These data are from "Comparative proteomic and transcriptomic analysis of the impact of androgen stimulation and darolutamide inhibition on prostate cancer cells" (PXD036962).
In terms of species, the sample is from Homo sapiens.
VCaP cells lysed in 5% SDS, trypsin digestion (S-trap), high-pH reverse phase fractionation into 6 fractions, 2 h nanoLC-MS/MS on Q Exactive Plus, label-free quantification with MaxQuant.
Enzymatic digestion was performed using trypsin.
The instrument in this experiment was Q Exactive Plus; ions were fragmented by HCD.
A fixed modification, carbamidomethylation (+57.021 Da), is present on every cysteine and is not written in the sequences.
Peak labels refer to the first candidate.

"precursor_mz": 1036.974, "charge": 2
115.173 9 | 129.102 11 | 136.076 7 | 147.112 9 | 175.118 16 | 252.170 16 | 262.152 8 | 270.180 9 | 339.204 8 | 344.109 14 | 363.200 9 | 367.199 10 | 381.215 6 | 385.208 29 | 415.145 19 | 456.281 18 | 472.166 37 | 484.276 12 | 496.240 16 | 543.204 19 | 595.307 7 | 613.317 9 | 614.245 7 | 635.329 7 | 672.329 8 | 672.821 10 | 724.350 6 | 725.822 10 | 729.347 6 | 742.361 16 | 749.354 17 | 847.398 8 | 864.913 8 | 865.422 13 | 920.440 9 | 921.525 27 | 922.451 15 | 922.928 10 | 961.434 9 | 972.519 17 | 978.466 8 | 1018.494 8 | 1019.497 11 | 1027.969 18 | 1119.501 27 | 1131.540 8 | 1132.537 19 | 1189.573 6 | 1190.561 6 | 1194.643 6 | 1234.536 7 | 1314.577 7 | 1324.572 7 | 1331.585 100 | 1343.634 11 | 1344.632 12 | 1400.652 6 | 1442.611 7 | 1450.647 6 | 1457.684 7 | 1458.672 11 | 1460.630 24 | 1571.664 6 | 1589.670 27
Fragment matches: 175.118 = y_1 +R | 363.200 = y_3 +ST | 847.398 = y_7 | 961.434 = y_8 +N | 1119.501 = y_10 +SA | 1234.536 = y_11 +D | 1331.585 = y_12 +P | 1460.630 = y_13 +E | 1589.670 = y_14 +E | 270.180 = b_2 +(fo)-KL | 385.208 = b_3 +D | 484.276 = b_4 +V | 613.317 = b_5 +E | 742.361 = b_6 +E | 1442.611 = y_13-H2O | 1571.664 = y_14-H2O | 252.170 = b_2-H2O | 367.199 = b_3-H2O | 595.307 = b_5-H2O | 724.350 = b_6-H2O | 129.102 = a_1 | 456.281 = a_4 | 1027.969 = p-H2O 2+ | 136.076 = imm(Y)
Peptide: (fo)-KLDVEEPDSANSSFYSTR (low, 45%); alternatively K(fo)LDVEEPDSANSSFYSTR (low, 40%)
The site of the modification is ambiguous.
Species: Homo sapiens | Neutral mass: 2071.933 Da